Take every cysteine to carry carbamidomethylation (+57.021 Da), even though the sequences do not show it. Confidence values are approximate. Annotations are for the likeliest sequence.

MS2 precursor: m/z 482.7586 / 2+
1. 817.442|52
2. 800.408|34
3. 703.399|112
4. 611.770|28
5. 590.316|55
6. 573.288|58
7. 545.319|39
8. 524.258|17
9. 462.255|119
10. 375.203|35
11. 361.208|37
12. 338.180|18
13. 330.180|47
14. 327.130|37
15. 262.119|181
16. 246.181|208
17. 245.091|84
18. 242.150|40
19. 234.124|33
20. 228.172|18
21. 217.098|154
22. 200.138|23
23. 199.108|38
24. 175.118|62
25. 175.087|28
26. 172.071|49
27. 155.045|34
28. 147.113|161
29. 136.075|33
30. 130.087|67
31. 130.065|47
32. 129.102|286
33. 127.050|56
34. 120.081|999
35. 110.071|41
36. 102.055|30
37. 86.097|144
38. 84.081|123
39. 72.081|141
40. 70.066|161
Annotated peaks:
147.113  y1 +K
246.181  y2 +V
361.208  y3 +D
462.255  y4 +T
590.316  y5 +Q
703.399  y6 +L
817.442  y7 +N
262.119  b2 +FN
375.203  b3 +L
129.102  y1-H2O
130.087  y1-NH3
228.172  y2-H2O
573.288  y5-NH3
245.091  b2-NH3
234.124  a2
242.150  int(LQ)
72.081  imm V
84.081  imm K-NH3
86.097  imm L/I
120.081  imm F
Ranked matches:
1. FNLQTDVK	0.99
Theoretical neutral mass: 963.5025 Da
Error: +0.1 ppm
Matched intensity: 75%
Cleavages seen: 7 of 7
Species: Dreissena polymorpha
Precursor neutral mass: 963.503 Da
Residues whose order the peaks leave open: none

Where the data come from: The sample was obtained from Dreissena polymorpha. Proteins were proteolysed with trypsin. The measurements were made on Q Exactive HF.